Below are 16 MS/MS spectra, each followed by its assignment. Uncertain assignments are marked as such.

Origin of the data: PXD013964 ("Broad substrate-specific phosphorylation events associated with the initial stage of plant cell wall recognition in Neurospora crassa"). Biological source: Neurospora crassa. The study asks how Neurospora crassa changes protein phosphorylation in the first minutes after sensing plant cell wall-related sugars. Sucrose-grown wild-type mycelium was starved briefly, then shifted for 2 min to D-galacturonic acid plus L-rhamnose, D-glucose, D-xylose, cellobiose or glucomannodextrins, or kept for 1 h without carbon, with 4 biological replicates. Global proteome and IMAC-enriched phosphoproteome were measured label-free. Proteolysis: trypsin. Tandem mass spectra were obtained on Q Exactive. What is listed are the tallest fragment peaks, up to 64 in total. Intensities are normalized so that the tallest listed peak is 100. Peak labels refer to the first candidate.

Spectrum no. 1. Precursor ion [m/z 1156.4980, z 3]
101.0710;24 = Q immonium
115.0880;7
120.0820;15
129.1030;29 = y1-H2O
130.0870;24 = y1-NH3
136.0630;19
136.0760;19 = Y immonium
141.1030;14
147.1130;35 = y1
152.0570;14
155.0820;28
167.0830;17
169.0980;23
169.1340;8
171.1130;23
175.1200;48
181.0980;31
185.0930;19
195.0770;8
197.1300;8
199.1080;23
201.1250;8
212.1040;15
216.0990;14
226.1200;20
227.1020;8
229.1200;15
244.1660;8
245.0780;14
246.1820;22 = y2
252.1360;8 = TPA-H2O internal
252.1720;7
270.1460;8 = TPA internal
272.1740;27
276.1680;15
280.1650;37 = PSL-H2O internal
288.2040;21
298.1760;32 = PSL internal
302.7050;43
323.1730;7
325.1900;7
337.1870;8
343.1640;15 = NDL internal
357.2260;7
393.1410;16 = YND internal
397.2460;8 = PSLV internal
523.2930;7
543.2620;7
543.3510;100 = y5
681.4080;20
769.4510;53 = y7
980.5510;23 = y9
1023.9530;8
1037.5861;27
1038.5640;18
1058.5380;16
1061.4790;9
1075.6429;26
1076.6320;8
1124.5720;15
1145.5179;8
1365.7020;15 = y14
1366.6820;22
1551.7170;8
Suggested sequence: TS(ph)QYNDLVGTPAPSDDEDDGPSSGPNPEPSLVK isolated at M+2
Estimated confidence: doubtful, 20%
Alternatives: TSQYNDLVGT(ph)PAPSDDEDDGPSSGPNPEPSLVK isolated at M+2, doubtful, 20%; T(ph)SQYNDLVGTPAPSDDEDDGPSSGPNPEPSLVK isolated at M+2, doubtful, 10%
Localization is not certain.

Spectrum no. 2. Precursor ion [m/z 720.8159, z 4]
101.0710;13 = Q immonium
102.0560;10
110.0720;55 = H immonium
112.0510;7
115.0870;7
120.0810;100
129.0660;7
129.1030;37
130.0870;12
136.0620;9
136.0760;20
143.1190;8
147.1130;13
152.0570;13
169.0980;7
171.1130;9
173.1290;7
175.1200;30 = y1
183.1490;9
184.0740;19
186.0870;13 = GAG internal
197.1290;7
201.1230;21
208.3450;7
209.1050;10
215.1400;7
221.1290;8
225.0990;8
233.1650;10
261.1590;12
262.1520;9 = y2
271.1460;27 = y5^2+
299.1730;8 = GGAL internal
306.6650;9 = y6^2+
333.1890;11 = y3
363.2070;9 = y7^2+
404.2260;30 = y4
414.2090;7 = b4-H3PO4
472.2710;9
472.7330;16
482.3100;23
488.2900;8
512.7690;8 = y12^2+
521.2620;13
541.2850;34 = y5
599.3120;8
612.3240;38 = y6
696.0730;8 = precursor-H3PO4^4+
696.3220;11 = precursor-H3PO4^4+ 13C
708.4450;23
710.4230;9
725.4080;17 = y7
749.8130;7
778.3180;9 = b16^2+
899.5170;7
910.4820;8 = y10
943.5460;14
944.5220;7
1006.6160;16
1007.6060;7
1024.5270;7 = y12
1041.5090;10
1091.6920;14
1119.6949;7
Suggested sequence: S(ph)RTSTDAADRDGAGGGGQDGGGGALAHAASR isolated at M+1
Estimated confidence: tentative, 45%
Alternatives: SRTS(ph)TDAADRDGAGGGGQDGGGGALAHAASR isolated at M+1, doubtful, 20%; SRT(ph)STDAADRDGAGGGGQDGGGGALAHAASR isolated at M+1, doubtful, 10%; SRTST(ph)DAADRDGAGGGGQDGGGGALAHAASR isolated at M+1, doubtful, 10%
Localization is not certain.

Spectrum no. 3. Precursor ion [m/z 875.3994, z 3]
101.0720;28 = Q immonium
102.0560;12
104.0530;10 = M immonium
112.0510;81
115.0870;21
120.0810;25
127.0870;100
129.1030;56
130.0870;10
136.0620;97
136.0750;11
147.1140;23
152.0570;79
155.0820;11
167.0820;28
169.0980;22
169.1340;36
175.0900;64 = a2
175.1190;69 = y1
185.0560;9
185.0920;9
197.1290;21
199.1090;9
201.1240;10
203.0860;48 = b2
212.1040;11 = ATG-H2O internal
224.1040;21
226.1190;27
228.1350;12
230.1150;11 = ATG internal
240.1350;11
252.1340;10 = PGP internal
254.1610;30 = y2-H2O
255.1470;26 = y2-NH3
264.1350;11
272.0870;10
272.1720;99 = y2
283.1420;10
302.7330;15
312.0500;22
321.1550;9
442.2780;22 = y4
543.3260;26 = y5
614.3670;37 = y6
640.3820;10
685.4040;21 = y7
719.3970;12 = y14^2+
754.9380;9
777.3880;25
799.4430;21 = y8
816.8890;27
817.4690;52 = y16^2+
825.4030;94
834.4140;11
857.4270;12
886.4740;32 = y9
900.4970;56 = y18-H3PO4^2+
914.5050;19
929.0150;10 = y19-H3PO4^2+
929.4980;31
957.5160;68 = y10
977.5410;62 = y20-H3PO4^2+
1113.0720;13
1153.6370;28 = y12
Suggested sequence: AMSDS(ph)PGPS(ph)PVRQPVASNAATGIPR isolated at M+1
Estimated confidence: leaning, 80%
Alternatives: AMS(ph)DSPGPS(ph)PVRQPVASNAATGIPR isolated at M+1, doubtful, 20%
Localization is not certain.

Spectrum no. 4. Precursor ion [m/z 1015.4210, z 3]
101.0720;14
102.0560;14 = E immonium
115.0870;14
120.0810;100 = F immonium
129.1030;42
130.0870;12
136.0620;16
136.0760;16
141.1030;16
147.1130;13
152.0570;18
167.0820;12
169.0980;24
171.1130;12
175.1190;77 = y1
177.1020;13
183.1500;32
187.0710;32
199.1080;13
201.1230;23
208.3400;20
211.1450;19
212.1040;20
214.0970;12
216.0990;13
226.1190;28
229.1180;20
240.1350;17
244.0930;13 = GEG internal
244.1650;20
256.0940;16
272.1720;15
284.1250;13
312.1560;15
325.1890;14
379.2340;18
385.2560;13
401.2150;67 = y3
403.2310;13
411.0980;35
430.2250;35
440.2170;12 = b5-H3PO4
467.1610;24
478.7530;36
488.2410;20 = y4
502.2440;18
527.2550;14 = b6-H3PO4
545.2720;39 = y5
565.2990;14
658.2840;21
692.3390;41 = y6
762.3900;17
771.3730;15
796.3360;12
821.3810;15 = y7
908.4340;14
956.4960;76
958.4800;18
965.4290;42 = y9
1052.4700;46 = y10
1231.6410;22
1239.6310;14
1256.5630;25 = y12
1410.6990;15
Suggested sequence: ALS(ph)GESM(ox)LDAVEGEDGEGFSGSEFGSPER isolated at M+2
Estimated confidence: tentative, 50%
Alternatives: ALSGES(ph)M(ox)LDAVEGEDGEGFSGSEFGSPER isolated at M+2, tentative, 40%
Localization is not certain.

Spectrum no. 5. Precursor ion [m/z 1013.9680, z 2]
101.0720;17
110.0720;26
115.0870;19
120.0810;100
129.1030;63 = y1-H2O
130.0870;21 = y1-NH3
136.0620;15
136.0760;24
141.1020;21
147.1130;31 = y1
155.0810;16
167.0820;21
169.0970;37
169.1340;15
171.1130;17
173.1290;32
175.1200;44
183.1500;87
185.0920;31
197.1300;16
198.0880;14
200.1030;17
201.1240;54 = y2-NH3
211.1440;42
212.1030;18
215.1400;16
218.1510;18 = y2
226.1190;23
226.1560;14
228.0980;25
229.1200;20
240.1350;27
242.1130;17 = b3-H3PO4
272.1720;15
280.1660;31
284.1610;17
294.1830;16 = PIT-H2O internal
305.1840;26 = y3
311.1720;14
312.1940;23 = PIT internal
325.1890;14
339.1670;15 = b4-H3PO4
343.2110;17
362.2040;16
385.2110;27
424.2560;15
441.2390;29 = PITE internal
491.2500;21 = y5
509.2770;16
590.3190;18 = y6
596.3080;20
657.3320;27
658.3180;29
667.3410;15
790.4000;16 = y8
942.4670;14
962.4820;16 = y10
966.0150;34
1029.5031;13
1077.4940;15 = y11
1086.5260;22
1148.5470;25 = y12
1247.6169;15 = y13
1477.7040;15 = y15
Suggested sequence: SAT(ph)PITEVADTAAEVADSAK
Estimated confidence: leaning, 65%
Alternatives: S(ph)ATPITEVADTAAEVADSAK, doubtful, 35%
Localization is not certain.

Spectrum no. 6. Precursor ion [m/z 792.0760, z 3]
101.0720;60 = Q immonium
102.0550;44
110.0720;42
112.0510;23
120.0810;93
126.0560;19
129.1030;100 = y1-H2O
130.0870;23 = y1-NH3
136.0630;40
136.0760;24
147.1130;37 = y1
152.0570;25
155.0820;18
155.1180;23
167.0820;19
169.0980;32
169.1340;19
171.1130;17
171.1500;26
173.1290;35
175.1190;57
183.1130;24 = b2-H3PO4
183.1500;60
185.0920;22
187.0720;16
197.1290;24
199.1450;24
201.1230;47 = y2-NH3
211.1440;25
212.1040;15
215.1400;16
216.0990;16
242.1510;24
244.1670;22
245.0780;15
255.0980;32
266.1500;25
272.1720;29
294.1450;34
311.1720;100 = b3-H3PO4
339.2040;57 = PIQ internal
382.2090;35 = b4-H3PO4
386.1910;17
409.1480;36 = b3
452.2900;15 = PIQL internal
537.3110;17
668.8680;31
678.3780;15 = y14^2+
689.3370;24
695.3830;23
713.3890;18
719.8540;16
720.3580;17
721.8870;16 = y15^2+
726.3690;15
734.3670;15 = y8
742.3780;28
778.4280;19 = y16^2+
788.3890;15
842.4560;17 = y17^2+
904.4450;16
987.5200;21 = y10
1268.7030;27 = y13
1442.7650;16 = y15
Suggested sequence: S(ph)LQAPIQLSSPAIPRPSSSSAAK isolated at M+1
Estimated confidence: confident, 99%

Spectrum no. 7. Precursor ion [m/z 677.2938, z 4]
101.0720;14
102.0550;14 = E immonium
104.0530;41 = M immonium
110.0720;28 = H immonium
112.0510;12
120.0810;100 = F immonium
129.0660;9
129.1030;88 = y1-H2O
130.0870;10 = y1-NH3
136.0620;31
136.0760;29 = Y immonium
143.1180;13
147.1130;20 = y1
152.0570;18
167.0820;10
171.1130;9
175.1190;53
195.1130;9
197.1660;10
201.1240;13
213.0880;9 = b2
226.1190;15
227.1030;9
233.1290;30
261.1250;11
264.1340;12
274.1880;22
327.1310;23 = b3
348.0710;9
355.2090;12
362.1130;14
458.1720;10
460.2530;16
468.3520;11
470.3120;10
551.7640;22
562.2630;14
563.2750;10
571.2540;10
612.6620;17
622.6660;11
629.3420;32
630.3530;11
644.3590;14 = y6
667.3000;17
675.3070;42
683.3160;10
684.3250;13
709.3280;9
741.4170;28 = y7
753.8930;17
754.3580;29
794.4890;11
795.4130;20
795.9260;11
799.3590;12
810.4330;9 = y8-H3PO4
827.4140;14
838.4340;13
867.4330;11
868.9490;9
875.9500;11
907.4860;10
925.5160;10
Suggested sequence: DPNPYFSHGGFMSFVGGS(ph)PAESPLK isolated at M+1
Estimated confidence: doubtful, 30%
Alternatives: DPNPY(ph)FSHGGFMSFVGGSPAESPLK isolated at M+1, doubtful, 20%; DPN(deam)PY(ph)FSHGGFMSFVGGSPAESPLK, doubtful, 10%; DPNPYFS(ph)HGGFMSFVGGSPAESPLK isolated at M+1, doubtful, 5%

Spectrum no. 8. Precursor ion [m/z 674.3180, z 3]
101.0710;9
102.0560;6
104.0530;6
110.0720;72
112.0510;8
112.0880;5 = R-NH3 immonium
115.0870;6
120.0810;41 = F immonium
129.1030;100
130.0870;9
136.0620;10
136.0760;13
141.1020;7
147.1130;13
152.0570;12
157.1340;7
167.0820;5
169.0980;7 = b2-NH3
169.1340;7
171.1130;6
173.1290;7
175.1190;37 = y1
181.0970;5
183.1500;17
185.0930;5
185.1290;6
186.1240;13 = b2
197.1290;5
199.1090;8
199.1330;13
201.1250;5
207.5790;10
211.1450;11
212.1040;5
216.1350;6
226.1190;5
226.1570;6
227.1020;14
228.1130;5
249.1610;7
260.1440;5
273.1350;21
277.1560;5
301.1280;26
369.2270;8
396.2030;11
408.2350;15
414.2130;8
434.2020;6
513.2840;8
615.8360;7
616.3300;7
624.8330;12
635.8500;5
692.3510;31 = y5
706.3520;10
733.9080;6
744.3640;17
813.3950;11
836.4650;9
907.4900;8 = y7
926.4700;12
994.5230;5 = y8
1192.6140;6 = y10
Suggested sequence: GKDSATST(ph)PTSSKPSWFR isolated at M+1
Estimated confidence: doubtful, 30%
Alternatives: GKDS(ph)ATSTPTSSKPSWFR isolated at M+1, doubtful, 15%; GKDSATS(ph)TPTSSKPSWFR isolated at M+1, doubtful, 5%; GKDSAT(ph)STPTSSKPSWFR isolated at M+1, doubtful, 5%
Localization is not certain.

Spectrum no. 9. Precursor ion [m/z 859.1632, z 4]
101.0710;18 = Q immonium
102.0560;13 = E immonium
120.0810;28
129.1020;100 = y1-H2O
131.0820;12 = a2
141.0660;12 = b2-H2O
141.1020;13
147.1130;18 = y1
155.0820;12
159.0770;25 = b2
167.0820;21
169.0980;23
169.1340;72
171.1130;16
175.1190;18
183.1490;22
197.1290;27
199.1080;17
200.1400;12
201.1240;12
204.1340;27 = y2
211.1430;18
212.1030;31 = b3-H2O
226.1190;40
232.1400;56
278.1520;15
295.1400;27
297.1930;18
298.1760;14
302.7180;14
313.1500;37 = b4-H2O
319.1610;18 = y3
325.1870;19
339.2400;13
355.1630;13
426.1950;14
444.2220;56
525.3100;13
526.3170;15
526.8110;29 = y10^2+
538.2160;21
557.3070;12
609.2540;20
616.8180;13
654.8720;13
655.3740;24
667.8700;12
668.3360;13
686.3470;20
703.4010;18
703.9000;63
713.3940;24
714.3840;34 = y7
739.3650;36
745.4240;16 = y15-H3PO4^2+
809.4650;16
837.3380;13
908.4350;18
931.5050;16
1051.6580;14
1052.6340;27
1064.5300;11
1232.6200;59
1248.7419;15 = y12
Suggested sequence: ASATDSANESESAAAKPQEAST(ph)PVPIKPQAVN(deam)GK isolated at M+1
Estimated confidence: tentative, 60%

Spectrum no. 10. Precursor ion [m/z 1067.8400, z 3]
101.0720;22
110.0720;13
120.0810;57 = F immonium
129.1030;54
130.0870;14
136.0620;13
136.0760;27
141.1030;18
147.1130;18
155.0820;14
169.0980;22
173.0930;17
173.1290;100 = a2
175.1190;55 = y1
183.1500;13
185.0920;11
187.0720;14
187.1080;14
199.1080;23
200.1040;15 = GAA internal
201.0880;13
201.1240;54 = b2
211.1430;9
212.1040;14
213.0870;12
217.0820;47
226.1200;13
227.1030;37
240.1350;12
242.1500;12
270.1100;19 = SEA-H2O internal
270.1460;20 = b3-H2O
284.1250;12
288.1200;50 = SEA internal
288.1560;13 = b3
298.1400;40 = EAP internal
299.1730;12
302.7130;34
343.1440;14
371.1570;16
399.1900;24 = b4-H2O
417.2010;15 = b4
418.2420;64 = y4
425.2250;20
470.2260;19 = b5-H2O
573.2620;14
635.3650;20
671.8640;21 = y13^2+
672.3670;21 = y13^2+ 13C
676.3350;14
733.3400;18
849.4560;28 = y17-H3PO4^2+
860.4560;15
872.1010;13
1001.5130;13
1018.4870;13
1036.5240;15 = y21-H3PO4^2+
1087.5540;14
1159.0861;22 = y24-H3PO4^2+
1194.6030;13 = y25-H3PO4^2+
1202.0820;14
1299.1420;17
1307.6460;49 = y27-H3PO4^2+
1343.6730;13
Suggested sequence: TVSEAPEAGSTASTDSKAS(ph)PFGAARPIDTAAR isolated at M+2
Estimated confidence: leaning, 70%
Alternatives: TVSEAPEAGSTASTDS(ph)KASPFGAARPIDTAAR isolated at M+2, doubtful, 20%
Localization is not certain.

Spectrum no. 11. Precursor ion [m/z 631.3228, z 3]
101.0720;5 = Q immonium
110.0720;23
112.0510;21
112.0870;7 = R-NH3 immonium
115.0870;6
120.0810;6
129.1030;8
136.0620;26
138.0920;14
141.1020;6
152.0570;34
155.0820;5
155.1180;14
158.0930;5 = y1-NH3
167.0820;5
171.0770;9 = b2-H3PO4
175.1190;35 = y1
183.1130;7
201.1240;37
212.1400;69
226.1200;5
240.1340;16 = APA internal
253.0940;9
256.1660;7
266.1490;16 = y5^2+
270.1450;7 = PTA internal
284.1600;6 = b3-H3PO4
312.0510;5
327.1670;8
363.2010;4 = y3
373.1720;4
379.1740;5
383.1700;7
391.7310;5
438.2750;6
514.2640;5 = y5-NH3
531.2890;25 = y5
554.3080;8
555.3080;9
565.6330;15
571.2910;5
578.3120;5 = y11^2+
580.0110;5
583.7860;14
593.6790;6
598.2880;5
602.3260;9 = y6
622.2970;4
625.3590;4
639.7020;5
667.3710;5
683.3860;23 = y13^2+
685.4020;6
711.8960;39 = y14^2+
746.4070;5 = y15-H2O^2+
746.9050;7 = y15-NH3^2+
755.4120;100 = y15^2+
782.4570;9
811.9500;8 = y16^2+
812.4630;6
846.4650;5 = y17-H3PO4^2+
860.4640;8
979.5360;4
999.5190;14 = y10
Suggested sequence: TS(ph)ISGPIRPTAQAPATSR isolated at M+1
Estimated confidence: fairly confident, 85%
Alternatives: T(ph)SISGPIRPTAQAPATSR isolated at M+1, doubtful, 10%
Localization is not certain.

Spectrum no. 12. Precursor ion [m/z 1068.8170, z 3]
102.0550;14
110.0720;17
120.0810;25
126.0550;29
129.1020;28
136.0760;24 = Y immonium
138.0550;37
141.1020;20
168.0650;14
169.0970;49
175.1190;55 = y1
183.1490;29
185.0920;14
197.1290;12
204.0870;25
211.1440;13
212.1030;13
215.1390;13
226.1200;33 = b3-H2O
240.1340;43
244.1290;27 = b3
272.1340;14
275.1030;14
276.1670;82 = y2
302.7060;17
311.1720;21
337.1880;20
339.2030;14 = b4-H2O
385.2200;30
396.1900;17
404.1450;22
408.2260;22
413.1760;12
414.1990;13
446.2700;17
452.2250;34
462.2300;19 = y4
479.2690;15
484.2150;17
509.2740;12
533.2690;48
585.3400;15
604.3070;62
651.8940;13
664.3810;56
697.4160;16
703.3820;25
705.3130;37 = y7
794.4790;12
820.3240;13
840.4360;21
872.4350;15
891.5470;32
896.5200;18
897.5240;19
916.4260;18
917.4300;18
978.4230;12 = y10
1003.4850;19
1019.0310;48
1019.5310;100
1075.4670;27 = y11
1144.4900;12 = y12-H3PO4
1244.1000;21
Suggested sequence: AATISTPLSASNGLDYASQLS(ph)PSADGADADTR isolated at M+1
Estimated confidence: tentative, 50%
Alternatives: AATIST(ph)PLSASNGLDYASQLSPSADGADADTR isolated at M+1, doubtful, 15%; AATISTPLSASNGLDY(ph)ASQLSPSADGADADTR isolated at M+1, doubtful, 5%
Localization is not certain.

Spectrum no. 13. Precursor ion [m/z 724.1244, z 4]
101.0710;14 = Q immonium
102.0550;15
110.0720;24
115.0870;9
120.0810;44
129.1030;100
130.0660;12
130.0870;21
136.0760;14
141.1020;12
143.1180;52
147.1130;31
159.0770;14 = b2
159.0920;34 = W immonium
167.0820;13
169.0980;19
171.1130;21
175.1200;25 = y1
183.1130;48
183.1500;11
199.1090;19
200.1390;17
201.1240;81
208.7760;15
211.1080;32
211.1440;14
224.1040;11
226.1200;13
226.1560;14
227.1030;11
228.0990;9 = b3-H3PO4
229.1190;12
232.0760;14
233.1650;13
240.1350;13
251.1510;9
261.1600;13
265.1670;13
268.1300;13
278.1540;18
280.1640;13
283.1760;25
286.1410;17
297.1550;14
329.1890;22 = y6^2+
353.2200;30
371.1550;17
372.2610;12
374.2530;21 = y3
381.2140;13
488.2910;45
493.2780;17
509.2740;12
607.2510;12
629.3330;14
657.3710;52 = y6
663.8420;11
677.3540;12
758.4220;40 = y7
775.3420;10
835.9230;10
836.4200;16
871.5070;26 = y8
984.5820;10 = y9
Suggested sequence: TGS(ph)PLGRPPLPAQPTGDWLITPADKAR isolated at M+1
Estimated confidence: fairly confident, 85%

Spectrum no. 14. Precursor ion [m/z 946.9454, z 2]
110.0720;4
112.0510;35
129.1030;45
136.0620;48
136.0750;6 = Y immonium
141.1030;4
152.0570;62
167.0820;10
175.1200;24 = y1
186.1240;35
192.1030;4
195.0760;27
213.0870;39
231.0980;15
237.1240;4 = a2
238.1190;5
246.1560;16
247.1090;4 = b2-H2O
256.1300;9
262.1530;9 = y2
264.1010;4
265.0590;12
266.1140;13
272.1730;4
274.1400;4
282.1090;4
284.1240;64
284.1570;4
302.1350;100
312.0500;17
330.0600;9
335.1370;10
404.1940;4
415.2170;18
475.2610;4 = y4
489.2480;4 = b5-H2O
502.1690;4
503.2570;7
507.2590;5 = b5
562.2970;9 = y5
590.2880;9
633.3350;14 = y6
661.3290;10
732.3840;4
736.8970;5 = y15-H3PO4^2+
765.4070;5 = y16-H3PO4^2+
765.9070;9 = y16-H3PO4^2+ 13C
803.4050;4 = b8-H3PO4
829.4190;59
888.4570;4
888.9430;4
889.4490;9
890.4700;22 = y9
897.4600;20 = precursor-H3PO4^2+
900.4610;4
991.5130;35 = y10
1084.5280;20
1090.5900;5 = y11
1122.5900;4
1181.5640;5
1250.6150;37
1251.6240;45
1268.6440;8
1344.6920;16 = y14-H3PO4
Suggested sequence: YTGKGS(ph)QVTGTVASNVSR isolated at M+1
Estimated confidence: tentative, 55%

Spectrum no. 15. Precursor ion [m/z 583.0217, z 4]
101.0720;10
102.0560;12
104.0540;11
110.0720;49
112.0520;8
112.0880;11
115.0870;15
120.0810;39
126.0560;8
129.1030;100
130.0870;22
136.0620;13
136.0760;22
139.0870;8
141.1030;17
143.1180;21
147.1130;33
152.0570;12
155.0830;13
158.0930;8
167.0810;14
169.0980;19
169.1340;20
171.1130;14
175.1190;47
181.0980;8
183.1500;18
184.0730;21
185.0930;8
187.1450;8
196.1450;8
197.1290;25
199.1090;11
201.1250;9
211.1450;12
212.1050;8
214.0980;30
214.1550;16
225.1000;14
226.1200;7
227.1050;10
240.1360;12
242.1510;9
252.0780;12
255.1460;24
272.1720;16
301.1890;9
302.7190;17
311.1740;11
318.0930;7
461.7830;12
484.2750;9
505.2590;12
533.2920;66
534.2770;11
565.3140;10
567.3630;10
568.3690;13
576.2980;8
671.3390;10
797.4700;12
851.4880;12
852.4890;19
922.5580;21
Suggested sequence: no peptide assigned

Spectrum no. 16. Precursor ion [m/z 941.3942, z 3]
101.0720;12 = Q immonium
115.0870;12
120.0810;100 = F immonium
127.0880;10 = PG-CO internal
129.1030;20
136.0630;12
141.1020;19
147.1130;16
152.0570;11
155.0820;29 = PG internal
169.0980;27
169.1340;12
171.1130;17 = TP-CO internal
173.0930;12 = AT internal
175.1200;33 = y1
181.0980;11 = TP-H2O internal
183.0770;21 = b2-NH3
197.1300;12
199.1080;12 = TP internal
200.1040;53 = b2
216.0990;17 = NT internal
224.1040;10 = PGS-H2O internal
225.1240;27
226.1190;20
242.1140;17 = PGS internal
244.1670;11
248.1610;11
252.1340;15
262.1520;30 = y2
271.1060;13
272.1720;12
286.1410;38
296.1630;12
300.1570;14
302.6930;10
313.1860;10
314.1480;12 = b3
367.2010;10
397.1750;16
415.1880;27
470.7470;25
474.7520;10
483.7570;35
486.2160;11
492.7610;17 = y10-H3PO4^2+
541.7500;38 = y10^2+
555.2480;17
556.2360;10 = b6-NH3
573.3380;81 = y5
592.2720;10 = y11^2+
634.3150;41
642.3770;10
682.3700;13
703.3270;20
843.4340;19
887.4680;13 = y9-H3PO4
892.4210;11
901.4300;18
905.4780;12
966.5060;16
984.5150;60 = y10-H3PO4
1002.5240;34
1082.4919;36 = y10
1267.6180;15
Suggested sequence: AQNTGTSTGS(ph)FGSGSFATPGSTS(ph)PTLSR isolated at M+1
Estimated confidence: doubtful, 15%
Alternatives: AQNTGTS(ph)TGSFGSGSFATPGSTS(ph)PTLSR isolated at M+1, doubtful, 10%; AQNTGTSTGSFGSGS(ph)FATPGSTS(ph)PTLSR isolated at M+1, doubtful, 10%; AQNTGTST(ph)GSFGSGSFATPGSTS(ph)PTLSR isolated at M+1, doubtful, 10%
Localization is not certain.